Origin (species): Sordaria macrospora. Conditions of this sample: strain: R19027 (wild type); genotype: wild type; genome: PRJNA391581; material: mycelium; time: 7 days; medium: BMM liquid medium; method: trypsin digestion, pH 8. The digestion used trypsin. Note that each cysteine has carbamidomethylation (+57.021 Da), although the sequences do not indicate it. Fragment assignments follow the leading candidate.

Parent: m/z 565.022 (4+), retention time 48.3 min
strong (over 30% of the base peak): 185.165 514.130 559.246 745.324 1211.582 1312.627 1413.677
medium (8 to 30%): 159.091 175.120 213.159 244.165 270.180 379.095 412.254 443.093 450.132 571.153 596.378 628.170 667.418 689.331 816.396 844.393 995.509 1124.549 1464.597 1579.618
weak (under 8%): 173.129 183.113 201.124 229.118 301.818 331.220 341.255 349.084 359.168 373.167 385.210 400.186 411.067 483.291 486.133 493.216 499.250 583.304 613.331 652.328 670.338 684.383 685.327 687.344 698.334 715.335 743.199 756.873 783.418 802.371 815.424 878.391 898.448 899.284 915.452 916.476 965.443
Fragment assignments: 175.120 is y1, 331.220 is y2, 995.509 is y8, 1124.549 is y9, 1211.582 is y10, 1312.627 is y11, 1413.677 is y12, 756.873 is y13^2, 559.246 is b5, 745.324 is b6, 373.167 is b6^2, 844.393 is b7, 684.383 is y6-NH3, 815.424 is y7-NH3, 698.334 is y12-H2O^2, 816.396 is a7, 173.129 is int VT-CO, 183.113 is int VT-H2O, 201.124 is int VT, 229.118 is int VE, 159.091 is imm. W
Best candidate: TGREDWVTTSEYMAAVERR
Certainty: very high, 99%
Chemical formula: C95H149N29O33S
Calculated monoisotopic mass: 2256.0593 Da
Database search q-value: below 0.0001
Organism: Sordaria macrospora